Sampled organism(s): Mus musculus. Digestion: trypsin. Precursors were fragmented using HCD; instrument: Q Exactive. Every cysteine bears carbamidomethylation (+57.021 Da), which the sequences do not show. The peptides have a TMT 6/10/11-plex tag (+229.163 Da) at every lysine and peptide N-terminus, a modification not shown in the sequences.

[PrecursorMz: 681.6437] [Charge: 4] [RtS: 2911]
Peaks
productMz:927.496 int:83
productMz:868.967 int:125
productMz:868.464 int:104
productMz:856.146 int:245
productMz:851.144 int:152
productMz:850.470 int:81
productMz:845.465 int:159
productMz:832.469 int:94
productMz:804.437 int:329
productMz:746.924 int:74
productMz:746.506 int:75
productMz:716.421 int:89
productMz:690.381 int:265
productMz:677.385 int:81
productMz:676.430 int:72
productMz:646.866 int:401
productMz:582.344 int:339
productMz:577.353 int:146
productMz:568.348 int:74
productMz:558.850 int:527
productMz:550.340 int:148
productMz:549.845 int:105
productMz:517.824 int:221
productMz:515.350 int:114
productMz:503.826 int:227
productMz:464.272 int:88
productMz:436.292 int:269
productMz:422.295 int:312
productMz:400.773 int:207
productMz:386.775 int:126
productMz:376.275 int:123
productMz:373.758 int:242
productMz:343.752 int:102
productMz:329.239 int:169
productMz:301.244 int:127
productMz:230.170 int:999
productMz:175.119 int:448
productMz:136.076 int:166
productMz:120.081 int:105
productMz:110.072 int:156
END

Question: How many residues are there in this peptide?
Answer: It contains 17 residues.

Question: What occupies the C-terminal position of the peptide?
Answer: Arginine, written R.

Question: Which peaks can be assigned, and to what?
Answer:
175.119	y1+
746.506	y4+
373.758	y4++
558.850	y7++
716.421	y10++
845.465	y12++
329.239	b1+
343.752	b2++
400.773	b3++
436.292	b4++
517.824	b5++
582.344	b6++
646.866	b7++
690.381	b8++
746.924	b9++
804.437	b10++
868.464	b11++
515.350	y2-NH3+
549.845	y7-H2O++
550.340	y7-NH3++
301.244	a1+
677.385	prec-NH3++++
136.076	imm(Y)
230.170	whole tag
868.967	b11++ M+1

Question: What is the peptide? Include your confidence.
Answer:
* VKNAYEESLDQLETLKR (0.99)

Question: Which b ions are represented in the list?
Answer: b1, b2, b3, b4, b5, b6, b7, b8, b9, b10 and b11.

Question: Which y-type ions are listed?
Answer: y1, y4, y7, y10 and y12.

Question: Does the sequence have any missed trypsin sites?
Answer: Yes, 2: after K2 and K16.

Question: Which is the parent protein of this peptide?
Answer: Myosin-4 (Myh4, Q5SX39), residues 1488 to 1504.